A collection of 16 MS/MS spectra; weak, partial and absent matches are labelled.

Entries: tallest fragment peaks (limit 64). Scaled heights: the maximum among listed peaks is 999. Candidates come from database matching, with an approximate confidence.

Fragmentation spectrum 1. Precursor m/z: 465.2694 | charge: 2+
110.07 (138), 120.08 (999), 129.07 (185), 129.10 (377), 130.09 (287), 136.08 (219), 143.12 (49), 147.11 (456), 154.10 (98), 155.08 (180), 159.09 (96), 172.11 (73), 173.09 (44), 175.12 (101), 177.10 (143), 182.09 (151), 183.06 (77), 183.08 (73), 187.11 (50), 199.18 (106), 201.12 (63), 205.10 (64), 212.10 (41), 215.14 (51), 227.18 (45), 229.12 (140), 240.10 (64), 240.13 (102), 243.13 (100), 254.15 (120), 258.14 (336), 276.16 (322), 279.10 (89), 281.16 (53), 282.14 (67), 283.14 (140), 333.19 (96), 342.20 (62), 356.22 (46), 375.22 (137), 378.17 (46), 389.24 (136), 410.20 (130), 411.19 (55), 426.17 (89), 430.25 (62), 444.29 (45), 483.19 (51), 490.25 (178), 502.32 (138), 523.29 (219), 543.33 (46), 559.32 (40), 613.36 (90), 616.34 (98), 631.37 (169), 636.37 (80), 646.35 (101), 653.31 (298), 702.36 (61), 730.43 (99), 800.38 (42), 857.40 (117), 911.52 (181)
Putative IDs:
1. QAVELLEK (almost certain)
Precursor error: +1.4 ppm; Order taken from the database: Q1-A2
Interpreted peaks: y(1) = 147.11, y(1)-H2O = 129.10, y(2)-H2O = 258.14, y(2) = 276.16, y(1)-NH3 = 130.09, b(5)-H2O = 523.29, y(5) = 631.37, b(2)-H2O = 182.09, y(4) = 502.32, y(3) = 389.24, b(4)-H2O = 410.20, y(6) = 730.43, y(5)-H2O = 613.36, b(6)-H2O = 636.37, a(2) = 172.11, b(2)-NH3 = 183.08, b(3)-NH3 = 282.14, internal VEL = 342.20, b(4)-NH3 = 411.19, b(3)-H2O = 281.16, internal ELL = 356.22

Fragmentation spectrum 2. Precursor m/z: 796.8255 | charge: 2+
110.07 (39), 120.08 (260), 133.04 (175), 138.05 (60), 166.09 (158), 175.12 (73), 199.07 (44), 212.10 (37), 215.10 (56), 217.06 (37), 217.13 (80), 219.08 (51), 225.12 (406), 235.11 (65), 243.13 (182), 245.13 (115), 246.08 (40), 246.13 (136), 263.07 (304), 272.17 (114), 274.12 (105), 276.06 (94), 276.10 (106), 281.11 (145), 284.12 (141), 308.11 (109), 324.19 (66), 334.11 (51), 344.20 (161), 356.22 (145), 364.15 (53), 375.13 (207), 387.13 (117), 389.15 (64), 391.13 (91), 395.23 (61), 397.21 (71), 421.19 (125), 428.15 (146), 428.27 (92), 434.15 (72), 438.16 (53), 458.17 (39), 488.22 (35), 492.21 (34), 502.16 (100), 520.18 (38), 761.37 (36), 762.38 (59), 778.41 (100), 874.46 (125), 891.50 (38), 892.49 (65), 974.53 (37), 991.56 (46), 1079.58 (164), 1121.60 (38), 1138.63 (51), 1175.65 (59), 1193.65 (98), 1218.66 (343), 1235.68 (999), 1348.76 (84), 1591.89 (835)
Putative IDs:
1. VDC[+57.0215]LC[+57.0215]FLEGAM[+15.9949]DF (more likely than not)
Interpreted peaks: Imm-F = 120.08, b(3) = 375.13, Imm-C(cam) = 133.04, y(1) = 166.09, y(3) = 428.15, y(2) = 281.11, b(2) = 215.10, y(3)-CH4SO = 364.15, b(4) = 488.22, y(5)-CH4SO = 492.21

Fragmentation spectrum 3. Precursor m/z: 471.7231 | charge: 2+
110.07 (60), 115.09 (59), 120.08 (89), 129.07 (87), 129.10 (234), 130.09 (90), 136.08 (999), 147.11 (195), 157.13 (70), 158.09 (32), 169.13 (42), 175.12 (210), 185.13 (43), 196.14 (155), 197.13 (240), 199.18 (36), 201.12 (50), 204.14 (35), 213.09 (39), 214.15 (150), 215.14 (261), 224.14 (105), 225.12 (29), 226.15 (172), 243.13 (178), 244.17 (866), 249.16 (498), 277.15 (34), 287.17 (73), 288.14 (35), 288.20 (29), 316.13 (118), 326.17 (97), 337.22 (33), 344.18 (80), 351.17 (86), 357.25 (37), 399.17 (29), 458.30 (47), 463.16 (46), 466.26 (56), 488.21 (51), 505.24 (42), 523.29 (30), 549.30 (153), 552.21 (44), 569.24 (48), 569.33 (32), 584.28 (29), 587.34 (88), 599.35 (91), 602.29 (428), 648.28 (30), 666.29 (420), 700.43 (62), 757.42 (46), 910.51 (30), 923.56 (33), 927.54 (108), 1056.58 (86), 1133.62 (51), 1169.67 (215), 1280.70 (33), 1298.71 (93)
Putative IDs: unassigned

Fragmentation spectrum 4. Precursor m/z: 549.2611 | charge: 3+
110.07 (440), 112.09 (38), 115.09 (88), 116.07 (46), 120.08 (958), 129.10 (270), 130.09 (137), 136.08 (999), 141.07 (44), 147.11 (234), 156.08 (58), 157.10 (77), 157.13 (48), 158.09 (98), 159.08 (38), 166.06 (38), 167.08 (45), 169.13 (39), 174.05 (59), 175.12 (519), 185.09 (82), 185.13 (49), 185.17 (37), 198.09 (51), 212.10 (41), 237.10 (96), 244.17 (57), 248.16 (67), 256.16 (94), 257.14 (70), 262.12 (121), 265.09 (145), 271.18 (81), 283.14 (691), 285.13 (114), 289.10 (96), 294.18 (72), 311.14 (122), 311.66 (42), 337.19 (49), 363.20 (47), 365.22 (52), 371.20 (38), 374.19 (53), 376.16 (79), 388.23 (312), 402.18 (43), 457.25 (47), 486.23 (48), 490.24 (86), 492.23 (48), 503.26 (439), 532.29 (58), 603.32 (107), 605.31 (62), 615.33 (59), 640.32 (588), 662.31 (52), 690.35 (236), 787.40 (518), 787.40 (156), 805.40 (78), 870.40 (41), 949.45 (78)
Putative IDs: no reliable match

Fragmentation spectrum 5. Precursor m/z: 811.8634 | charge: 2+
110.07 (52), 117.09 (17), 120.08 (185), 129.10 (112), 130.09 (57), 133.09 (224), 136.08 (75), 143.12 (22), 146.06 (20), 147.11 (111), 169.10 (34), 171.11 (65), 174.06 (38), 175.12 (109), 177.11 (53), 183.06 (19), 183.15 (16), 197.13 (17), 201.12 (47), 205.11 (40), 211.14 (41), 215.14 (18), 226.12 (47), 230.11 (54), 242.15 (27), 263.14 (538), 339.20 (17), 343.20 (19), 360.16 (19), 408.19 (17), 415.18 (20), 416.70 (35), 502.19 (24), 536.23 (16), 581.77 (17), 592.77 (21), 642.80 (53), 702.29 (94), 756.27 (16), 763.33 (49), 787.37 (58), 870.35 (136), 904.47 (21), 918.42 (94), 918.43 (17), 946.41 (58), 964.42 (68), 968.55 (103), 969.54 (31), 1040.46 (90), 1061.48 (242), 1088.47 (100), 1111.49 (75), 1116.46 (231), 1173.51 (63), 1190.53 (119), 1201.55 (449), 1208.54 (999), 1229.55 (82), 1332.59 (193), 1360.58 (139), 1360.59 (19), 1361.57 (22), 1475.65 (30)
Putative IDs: unidentified

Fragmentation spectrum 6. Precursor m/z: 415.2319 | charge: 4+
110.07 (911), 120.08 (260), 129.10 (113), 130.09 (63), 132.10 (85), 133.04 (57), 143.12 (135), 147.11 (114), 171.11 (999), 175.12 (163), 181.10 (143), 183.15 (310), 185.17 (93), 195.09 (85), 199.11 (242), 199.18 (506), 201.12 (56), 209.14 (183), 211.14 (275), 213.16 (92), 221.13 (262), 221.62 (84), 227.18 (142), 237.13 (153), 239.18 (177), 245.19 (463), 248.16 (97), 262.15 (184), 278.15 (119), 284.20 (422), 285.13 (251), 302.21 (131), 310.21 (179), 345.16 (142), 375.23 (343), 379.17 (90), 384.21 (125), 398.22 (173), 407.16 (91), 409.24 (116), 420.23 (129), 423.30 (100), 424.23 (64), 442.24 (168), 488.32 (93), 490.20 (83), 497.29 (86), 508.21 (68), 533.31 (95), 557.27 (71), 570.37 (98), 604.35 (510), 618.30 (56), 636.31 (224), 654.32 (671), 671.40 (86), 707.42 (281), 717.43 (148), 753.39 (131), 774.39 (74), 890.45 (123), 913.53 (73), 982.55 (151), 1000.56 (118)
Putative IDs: no reliable match

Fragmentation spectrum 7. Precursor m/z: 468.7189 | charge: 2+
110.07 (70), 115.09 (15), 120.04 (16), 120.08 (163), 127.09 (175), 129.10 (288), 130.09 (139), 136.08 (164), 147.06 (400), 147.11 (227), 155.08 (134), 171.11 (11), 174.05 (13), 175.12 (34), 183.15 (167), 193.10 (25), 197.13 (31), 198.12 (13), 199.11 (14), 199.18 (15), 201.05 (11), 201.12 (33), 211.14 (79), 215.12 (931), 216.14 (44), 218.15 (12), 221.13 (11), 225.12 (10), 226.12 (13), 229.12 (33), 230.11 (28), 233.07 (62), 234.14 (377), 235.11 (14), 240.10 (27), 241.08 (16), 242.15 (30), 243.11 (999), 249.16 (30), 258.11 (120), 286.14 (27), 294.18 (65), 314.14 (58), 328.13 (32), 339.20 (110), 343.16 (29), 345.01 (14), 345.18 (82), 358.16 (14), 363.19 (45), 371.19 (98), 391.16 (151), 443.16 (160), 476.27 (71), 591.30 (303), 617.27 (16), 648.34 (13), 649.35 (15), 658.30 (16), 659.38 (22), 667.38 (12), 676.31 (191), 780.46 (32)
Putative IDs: no peptide assigned

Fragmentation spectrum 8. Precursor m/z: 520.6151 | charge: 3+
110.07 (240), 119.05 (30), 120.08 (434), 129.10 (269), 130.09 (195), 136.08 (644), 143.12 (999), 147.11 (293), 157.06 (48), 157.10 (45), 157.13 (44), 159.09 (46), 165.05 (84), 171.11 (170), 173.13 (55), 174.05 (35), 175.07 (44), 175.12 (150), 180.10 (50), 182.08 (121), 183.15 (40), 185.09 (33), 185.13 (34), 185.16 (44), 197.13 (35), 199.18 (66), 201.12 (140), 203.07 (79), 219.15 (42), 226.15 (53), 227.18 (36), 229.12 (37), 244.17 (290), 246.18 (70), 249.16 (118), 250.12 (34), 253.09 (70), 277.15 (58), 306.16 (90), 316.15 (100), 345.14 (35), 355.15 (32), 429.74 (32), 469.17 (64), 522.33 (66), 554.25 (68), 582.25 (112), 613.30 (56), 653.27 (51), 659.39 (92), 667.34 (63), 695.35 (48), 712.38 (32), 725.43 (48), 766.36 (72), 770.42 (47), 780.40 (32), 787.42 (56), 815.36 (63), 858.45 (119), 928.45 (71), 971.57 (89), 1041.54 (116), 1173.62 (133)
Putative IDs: no peptide assigned

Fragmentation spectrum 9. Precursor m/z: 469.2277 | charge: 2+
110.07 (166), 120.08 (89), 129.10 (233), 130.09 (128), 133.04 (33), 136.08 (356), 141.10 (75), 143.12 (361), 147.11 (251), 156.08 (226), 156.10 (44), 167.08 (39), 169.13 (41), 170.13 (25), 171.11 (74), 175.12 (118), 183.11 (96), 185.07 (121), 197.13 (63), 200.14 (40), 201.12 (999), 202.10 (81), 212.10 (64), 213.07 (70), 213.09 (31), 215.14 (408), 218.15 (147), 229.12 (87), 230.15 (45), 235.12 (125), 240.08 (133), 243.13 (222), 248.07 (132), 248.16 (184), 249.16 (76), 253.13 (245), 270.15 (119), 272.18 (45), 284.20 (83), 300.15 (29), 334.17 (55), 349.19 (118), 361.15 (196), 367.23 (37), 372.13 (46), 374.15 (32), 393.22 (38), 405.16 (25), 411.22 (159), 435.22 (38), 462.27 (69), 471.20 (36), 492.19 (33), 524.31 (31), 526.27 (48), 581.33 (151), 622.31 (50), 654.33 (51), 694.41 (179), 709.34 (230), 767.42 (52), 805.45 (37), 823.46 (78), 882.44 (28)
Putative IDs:
1. DLSC[+57.0215]LMAK (highly likely)
Precursor error: -0.0 ppm; Organism: Spodoptera frugiperda; Order taken from the database: D1-L2
Interpreted peaks: a(2) = 201.12, y(1) = 147.11, y(1)-H2O = 129.10, y(6) = 709.34, internal LSC[+57.0215] = 361.15, y(2) = 218.15, y(1)-NH3 = 130.09, y(3) = 349.19, b(2) = 229.12, y(4) = 462.27, y(5) = 622.31, y(2)-H2O = 200.14, Imm-C(cam) = 133.04, internal SC[+57.0215]LM = 492.19, internal C[+57.0215]LM = 405.16

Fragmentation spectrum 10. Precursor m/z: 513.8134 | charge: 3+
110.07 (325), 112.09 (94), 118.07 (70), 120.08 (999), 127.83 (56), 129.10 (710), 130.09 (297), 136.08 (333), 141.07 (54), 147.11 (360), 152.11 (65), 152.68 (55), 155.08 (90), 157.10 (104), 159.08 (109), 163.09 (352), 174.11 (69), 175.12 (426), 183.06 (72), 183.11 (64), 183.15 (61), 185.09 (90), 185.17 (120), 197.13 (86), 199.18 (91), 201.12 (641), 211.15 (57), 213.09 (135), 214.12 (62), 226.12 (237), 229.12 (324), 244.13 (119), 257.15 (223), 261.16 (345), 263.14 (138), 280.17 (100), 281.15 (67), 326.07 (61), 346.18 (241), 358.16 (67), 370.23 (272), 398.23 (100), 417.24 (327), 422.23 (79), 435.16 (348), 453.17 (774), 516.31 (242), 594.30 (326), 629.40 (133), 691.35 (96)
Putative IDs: no confident match

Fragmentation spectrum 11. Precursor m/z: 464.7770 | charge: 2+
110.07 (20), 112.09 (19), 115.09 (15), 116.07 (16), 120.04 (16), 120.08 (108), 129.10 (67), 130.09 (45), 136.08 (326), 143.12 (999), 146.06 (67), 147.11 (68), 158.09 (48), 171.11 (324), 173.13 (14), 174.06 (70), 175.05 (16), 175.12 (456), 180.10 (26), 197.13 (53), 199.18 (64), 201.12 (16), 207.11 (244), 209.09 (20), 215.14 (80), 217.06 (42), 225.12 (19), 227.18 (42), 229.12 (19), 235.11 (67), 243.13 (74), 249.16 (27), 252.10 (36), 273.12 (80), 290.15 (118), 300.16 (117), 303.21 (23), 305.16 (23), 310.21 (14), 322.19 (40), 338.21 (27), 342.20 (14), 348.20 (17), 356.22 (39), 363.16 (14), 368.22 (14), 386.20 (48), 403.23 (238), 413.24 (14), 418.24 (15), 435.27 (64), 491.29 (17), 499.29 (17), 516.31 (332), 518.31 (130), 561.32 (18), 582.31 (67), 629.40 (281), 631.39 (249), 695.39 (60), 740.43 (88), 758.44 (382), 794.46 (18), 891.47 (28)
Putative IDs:
1. GIELLIDR (highly likely)
Precursor error: +0.6 ppm; Order taken from the database: G1-I2
Interpreted peaks: a(2) = 143.12, y(1) = 175.12, y(6) = 758.44, y(4) = 516.31, b(2) = 171.11, y(5) = 629.40, y(3) = 403.23, y(2) = 290.15, b(3) = 300.16, y(6)-H2O = 740.43, y(2)-NH3 = 273.12, internal IE-CO = 215.14, internal IE = 243.13, internal LL-CO = 199.18, y(3)-NH3 = 386.20, y(1)-NH3 = 158.09, internal LL = 227.18, internal IEL = 356.22, internal IEL-H2O = 338.21, Imm-R-NH3 = 112.09, internal IE-H2O = 225.12, internal ID = 229.12, y(4)-NH3 = 499.29, internal ID-CO = 201.12, internal LID = 342.20, b(4) = 413.24

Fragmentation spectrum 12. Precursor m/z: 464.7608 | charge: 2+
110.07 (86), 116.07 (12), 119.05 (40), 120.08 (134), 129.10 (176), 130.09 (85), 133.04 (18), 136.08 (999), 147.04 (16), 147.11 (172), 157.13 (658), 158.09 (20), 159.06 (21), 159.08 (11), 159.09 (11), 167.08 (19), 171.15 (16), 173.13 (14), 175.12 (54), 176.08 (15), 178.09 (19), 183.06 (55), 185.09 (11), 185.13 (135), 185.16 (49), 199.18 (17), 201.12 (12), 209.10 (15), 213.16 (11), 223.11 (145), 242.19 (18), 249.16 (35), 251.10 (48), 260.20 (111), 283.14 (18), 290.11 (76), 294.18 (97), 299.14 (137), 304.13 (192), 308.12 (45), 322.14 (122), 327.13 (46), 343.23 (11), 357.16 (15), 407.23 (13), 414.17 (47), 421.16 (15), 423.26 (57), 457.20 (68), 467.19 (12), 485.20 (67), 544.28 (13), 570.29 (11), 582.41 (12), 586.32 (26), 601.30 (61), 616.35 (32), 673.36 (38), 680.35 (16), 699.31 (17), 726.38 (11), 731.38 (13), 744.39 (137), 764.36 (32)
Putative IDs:
1. AIASYYIK (highly likely)
Precursor error: +0.5 ppm; Order taken from the database: A1-I2
Interpreted peaks: Imm-Y = 136.08, a(2) = 157.13, internal ASY-H2O = 304.13, y(1)-H2O = 129.10, y(1) = 147.11, internal SY-CO = 223.11, internal YY-CO = 299.14, y(6) = 744.39, b(2) = 185.13, internal ASY = 322.14, y(2) = 260.20, y(1)-NH3 = 130.09, internal ASYY = 485.20, y(3) = 423.26, internal SY = 251.10, internal SYY = 414.17, internal YY = 327.13, y(5) = 673.36, y(4) = 586.32, y(2)-H2O = 242.19, y(6)-H2O = 726.38, internal AS = 159.08

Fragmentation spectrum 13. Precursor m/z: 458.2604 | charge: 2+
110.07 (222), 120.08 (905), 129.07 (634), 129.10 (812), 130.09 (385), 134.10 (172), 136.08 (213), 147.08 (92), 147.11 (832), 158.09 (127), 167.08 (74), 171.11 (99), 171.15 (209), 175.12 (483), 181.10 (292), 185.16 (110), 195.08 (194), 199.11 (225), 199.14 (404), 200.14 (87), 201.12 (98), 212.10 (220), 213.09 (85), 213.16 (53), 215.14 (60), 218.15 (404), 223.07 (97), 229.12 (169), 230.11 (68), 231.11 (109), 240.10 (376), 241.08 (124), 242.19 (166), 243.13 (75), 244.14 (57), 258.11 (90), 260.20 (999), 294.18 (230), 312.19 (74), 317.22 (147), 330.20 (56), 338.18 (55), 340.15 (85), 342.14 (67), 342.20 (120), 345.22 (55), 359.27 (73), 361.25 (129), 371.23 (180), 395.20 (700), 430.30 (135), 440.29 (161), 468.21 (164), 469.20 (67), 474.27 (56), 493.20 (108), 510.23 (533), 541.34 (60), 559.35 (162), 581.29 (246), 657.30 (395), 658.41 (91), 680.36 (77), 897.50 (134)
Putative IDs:
1. QEVELVAK (almost certain)
Precursor error: -1.1 ppm; Order taken from the database: Q1-E2
Interpreted peaks: y(1) = 147.11, y(1)-H2O = 129.10, y(2) = 218.15, y(1)-NH3 = 130.09, b(2)-H2O = 240.10, b(5)-H2O = 581.29, b(4)-H2O = 468.21, y(5) = 559.35, y(3) = 317.22, y(4) = 430.30, b(2)-NH3 = 241.08, internal VEL = 342.20, y(2)-NH3 = 201.12, y(6) = 658.41, b(2) = 258.11, y(2)-H2O = 200.14, b(3)-NH3 = 340.15, b(6)-H2O = 680.36, a(2) = 230.11, y(5)-H2O = 541.34

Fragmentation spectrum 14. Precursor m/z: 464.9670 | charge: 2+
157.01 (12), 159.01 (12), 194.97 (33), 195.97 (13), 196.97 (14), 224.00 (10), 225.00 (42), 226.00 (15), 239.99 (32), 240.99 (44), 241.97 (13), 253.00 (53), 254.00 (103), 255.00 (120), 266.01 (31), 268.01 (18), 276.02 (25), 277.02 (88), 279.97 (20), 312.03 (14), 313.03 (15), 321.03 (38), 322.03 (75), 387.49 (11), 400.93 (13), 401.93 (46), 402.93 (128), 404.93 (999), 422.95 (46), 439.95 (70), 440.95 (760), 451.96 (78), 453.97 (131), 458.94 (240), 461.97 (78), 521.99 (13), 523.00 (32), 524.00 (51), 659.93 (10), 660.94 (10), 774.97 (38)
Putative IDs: not identified

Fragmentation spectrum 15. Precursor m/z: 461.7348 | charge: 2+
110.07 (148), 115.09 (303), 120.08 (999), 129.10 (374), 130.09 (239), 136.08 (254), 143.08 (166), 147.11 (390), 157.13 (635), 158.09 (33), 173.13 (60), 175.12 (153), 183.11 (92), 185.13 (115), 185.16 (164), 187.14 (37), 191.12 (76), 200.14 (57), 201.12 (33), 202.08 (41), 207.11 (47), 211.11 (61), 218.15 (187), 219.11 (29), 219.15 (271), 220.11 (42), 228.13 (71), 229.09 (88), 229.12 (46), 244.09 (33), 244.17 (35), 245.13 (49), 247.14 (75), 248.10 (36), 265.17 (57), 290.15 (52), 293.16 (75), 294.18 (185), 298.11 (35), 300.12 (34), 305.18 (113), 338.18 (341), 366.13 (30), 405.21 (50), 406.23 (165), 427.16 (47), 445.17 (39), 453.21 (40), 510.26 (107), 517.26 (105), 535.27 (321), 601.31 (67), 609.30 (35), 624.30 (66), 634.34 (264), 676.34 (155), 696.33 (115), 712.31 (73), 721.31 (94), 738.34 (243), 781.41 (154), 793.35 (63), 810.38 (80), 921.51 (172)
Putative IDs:
1. ALNNSEFK (highly likely)
Precursor error: -0.6 ppm; Order taken from the database: A1-L2, S5-E6
Interpreted peaks: Imm-F = 120.08, a(2) = 157.13, y(1) = 147.11, y(1)-H2O = 129.10, y(6) = 738.34, y(1)-NH3 = 130.09, y(2) = 294.18, b(2) = 185.13, y(4) = 510.26, y(6)-NH3 = 721.31, y(5) = 624.30, y(3)-H2O = 405.21, internal NNSE = 445.17

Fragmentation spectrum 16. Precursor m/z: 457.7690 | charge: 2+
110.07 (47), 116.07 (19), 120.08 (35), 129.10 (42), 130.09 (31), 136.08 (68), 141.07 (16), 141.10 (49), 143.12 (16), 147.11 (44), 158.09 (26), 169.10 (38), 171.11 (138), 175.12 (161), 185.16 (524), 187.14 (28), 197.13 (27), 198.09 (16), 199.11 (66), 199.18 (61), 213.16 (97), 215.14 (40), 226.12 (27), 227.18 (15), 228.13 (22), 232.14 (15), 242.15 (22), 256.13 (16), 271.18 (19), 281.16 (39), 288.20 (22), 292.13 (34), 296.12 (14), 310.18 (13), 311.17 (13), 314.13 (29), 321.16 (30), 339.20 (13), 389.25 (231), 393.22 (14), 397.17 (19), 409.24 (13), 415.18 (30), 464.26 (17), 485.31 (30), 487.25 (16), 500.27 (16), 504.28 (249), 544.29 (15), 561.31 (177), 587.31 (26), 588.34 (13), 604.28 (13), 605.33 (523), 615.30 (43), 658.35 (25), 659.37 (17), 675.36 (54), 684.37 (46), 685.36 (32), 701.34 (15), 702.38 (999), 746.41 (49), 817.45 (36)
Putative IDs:
1. LVPTDTLR (almost certain)
Precursor error: +0.2 ppm; Order taken from the database: L1-V2
Interpreted peaks: y(6) = 702.38, a(2) = 185.16, y(5) = 605.33, y(4) = 504.28, y(3) = 389.25, y(1) = 175.12, internal PT-CO = 171.11, b(2) = 213.16, internal PT = 199.11, y(6)-H2O = 684.37, internal TL = 215.14, y(6)-NH3 = 685.36, internal PTDT = 415.18, internal PTD = 314.13, internal TL-CO = 187.14, internal VP = 197.13, y(5)-H2O = 587.31, y(1)-NH3 = 158.09, y(2) = 288.20, y(2)-NH3 = 271.18, y(4)-NH3 = 487.25, internal PTD-H2O = 296.12

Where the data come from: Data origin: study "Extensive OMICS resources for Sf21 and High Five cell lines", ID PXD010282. Organisms in this study: Spodoptera frugiperda and Trichoplusia ni. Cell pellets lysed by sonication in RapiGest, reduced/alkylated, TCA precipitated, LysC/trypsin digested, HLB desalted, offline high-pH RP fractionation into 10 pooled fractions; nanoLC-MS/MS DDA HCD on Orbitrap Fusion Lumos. The digesting enzyme was trypsin. Charge deconvolution was applied to those fragments whose charge was readable.